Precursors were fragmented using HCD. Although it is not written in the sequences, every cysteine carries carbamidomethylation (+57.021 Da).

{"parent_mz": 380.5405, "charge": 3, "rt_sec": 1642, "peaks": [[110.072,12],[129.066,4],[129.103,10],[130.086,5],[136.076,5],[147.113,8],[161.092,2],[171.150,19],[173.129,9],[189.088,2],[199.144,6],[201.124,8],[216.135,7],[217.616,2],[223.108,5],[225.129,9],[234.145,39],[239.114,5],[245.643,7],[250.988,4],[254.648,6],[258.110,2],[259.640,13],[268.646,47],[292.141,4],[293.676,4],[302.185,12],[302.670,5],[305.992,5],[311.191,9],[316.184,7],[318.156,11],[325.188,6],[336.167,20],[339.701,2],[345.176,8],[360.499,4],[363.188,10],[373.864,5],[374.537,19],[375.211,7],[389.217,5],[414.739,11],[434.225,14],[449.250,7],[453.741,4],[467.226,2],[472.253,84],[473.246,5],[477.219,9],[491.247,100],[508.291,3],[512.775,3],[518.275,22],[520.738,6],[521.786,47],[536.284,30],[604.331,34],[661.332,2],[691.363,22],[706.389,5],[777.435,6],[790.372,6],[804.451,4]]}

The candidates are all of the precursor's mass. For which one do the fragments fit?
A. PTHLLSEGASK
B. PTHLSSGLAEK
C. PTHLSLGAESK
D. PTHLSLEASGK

Final answer: C, PTHLSLGAESK.

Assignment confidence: very strong
Assignments: y5 at 491.247 | y10^2+ at 521.786 | b5^2+ at 268.646 | y2 at 234.145 | y6 at 604.331 | b5 at 536.284 | b5-18 at 518.275 | y7 at 691.363 | b3 at 336.167 | prec-18^3+ at 374.537 | y4 at 434.225 | b5-18^2+ at 259.640 | H immonium at 110.072 | b3-18 at 318.156 | y1-18 at 129.103 | y3 at 363.188 | internal LS-28 at 173.129 | b4^2+ at 225.129 | y1 at 147.113 | internal LS at 201.124 | y3-18 at 345.176 | b6-18^2+ at 316.184 | b4 at 449.250 | y2-18 at 216.135 | b6^2+ at 325.188 | internal TH at 239.114 | b8^2+ at 389.217 | y1-17 at 130.086 | y6^2+ at 302.670 | b7 at 706.389 | internal GA at 129.066 | b9^2+ at 453.741 | y8 at 804.451 | y10-18^2+ at 512.775 | a5 at 508.291 | internal GAE at 258.110 | y4^2+ at 217.616